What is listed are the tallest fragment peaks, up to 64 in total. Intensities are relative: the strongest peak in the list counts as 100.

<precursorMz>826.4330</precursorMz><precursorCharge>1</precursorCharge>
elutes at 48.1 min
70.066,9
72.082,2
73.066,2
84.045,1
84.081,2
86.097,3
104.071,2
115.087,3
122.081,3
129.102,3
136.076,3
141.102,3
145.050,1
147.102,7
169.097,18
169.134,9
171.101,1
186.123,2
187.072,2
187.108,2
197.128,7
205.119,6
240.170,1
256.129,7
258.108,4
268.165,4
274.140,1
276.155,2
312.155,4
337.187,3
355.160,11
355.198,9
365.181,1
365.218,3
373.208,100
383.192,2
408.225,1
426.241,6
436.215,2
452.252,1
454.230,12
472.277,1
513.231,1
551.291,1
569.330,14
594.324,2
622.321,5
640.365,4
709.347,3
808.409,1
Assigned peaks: 205.119: y2 +SV, 276.155: y3 +A, 373.208: y4 +P, 472.277: y5 +V, 569.330: y6 +P, 640.365: y7 +A, 187.072: b2 +GE, 258.108: b3 +A, 355.160: b4 +P, 454.230: b5 +V, 622.321: b7 +PA, 709.347: b8 +S, 187.108: y2-H2O, 355.198: y4-H2O, 436.215: b5-H2O, 594.324: a7, 141.102: int AP-CO, 169.097: int AP, 169.134: int PV-CO, 197.128: int PV, 256.129: int PAS, 268.165: int APV, 365.218: int APVP, 452.252: int PVPAS, 70.066: imm. P, 72.082: imm. V, 84.045: imm. E-H2O
Best match: GEAPVPASV, very high
Elemental formula: C36H59N9O13
Matched intensity: 82%
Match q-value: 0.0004
Source protein: Splicing factor 1 (SF1, Q15637)
Measured neutral mass: 825.426 Da
Order not shown by the fragments: G1-E2

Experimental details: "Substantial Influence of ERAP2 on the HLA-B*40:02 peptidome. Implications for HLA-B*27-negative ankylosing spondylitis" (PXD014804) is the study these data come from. Biological source: Homo sapiens. Recorded for this sample: strain: HMy2.C1R transfected with HLA-B*40:02; material: B lymphoblastoid cells; extract: HLA class I-bound peptides (W6/32 immunoaffinity, acid elution). These peptides were analyzed without prior protease digestion. Note that the data were acquired on Q Exactive with HCD fragmentation.